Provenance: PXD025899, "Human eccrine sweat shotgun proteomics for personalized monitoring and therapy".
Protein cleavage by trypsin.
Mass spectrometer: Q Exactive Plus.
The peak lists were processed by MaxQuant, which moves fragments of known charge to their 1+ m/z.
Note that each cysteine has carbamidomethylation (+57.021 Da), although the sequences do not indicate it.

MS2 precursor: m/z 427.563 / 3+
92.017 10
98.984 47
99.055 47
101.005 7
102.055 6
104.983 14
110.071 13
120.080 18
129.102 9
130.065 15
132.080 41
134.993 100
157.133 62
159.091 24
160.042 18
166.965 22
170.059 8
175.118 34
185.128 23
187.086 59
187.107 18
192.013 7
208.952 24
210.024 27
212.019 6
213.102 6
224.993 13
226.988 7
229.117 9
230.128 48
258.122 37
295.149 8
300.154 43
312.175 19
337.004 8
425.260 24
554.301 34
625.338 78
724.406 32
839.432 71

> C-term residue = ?
R = arginine.

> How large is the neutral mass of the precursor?
From (m/z − 1.00728) × 3 we get 1279.667 Da.

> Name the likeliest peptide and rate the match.
AWALDVAELHR
Estimated probability: 0.99

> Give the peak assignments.
625.338 = y5, 839.432 = y7, 230.128 = a2, 300.154 = internal-ALD, 258.122 = b2, 175.118 = y1, 554.301 = y4, 724.406 = y6, 159.091 = imm. W, 425.260 = y3, 312.175 = y2, 110.071 = imm. H, 295.149 = y2-NH3, 102.055 = imm. E

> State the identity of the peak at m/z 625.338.
What appears at m/z 625.338 is y5, namely the last 5 residues (AELHR), charge 1+.

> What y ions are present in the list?
y1, y2, y3, y4, y5, y6 and y7.

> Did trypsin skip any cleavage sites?
There are none.